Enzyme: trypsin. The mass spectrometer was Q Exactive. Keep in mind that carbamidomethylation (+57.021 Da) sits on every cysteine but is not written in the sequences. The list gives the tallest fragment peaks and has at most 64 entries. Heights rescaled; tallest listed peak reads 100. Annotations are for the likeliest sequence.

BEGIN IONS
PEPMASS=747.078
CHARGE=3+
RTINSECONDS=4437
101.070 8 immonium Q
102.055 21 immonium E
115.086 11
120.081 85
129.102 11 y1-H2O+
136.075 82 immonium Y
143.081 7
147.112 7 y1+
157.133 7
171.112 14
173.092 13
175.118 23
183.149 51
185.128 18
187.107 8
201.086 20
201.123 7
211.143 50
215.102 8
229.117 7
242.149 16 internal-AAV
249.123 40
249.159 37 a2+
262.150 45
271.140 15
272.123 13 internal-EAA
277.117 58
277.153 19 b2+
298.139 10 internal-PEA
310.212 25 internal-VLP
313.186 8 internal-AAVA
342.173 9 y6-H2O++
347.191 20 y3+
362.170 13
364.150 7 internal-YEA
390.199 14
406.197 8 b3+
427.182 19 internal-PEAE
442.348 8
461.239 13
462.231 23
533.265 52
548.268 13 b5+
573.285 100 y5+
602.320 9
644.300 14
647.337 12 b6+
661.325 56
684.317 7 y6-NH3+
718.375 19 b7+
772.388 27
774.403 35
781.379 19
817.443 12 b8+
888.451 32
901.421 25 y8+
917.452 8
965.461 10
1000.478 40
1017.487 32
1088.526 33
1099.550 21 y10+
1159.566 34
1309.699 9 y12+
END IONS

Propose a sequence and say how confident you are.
{"LYEAAVAVLPIVVEAQPEAEK": "almost certain, 99%"}
Likely interfering peptide: FELAYNGVAIAAENLQAAESR/3 at m/z 746.38, with y1+ 175.12, y2+ 262.15, b2+ 277.12, b3+ 390.20, b4+ 461.24, y4+ 462.23, y5+ 533.27, y6+ 661.33, y7+ 774.40, y8+ 888.45, b9+ 965.46, y9+ 1017.49, y10+ 1088.53, y11+ 1159.57